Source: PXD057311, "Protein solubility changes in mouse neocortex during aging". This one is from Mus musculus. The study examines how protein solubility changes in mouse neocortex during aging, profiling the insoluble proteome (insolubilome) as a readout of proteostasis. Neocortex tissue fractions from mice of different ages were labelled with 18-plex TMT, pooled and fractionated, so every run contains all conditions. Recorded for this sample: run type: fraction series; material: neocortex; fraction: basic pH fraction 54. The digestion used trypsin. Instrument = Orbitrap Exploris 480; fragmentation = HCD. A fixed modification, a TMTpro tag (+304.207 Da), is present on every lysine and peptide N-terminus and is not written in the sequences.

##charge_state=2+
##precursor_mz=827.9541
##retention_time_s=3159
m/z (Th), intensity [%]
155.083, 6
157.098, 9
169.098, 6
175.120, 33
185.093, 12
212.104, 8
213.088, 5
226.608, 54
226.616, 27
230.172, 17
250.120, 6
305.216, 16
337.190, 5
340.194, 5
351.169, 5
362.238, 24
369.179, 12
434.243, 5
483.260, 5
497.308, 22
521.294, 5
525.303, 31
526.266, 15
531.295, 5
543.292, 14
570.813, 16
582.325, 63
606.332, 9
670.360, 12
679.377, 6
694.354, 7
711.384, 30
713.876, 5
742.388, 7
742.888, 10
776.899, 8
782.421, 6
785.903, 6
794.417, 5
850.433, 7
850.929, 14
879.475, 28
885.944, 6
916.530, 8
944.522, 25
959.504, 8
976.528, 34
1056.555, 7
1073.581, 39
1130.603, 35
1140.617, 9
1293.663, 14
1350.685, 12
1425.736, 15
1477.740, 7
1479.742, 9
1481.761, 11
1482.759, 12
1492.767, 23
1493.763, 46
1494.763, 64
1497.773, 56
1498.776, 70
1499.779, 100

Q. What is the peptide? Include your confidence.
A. GYGPPPAPAPAAER, 99%

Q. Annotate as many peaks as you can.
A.
m/z 175.120: y1
m/z 543.292: y5
m/z 711.384: y7
m/z 782.421: y8
m/z 879.475: y9
m/z 976.528: y10
m/z 1073.581: y11
m/z 1130.603: y12
m/z 1293.663: y13
m/z 362.238: b1
m/z 525.303: b2
m/z 582.325: b3
m/z 679.377: b4
m/z 944.522: b7
m/z 526.266: y5-NH3
m/z 694.354: y7-NH3
m/z 959.504: y10-NH3
m/z 1056.555: y11-NH3
m/z 497.308: a2
m/z 916.530: a7
m/z 337.190: PAPA internal
m/z 369.179: PAAE internal
m/z 434.243: PPAPA internal
m/z 531.295: PPPAPA internal
m/z 305.216: whole tag

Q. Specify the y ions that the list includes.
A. y1, y5, y7, y8, y9, y10, y11, y12 and y13.

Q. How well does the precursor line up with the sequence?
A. m/z (calc) = 827.9472; error = +8.3 ppm.